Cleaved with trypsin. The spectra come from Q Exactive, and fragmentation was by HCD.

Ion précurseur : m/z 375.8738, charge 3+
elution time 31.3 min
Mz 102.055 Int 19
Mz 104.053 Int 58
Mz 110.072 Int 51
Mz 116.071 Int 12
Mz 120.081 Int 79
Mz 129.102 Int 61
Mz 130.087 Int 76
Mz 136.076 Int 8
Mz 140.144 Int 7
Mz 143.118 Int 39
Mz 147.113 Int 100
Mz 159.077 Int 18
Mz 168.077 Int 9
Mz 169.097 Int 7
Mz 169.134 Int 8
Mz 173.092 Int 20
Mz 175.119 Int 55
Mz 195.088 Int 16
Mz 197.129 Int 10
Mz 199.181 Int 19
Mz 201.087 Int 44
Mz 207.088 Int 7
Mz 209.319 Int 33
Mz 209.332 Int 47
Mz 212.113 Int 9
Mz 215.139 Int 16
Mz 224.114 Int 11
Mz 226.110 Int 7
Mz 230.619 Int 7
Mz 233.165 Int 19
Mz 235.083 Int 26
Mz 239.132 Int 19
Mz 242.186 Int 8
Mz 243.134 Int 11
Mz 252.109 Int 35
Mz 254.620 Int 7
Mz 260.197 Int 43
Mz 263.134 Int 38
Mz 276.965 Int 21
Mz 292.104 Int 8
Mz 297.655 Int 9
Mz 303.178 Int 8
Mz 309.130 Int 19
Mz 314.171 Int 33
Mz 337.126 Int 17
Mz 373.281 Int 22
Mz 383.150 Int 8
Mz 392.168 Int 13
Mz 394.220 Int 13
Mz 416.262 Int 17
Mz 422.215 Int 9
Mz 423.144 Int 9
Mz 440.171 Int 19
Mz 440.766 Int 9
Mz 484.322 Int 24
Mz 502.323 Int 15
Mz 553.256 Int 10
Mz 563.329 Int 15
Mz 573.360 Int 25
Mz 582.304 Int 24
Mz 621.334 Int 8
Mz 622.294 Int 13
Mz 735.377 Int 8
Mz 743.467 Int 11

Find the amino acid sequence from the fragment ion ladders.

With m/z 375.8738 and charge 3+, the precursor has a neutral mass of 1124.600 Da.

Here is the y series, read from the C-terminus and starting from water plus a proton (19.018):
y1 147.113: +128.095 = K
y2 260.197: +113.084 = L/I
y3 373.281: +113.084 = L/I
y4 502.323: +129.042 = E
y5 573.360: +71.037 = A
y7 743.467: +170.107 = possibly A + V, or G + L/I
Between the last y ion and the whole peptide (MH+): 382.14 = a stretch of undetermined residues

b series | from N-terminus | start H+ (1.007):
b(n) 383.150: +382.143 = a stretch of undetermined residues
b(n) 440.171: +57.021 = G
b(n) 553.256: +113.085 = L/I

The steps fix [382.143]GLAELLK, where a mass stands for residues that they leave open. Leu and Ile weigh the same, so both are written L.

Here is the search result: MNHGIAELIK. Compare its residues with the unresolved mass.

382.143 = MNH (calculated 382.142)
Its calculated mass is 1124.601 Da, and the precursor gives 1124.600.

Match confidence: 99%
Assigned peaks: 102.055: imm E, 104.053: imm M, 110.072: imm H, 129.102: y1-H2O, 130.087: y1-NH3, 147.113: y1, 242.186: y2-H2O, 260.197: y2, 309.130: int(NHG), 314.171: int(IAE), 373.281: y3, 383.150: b3, 422.215: int(NHGI), 423.144: b4-NH3, 440.171: b4, 440.766: y8++, 502.323: y4, 553.256: b5, 573.360: y5, 743.467: y7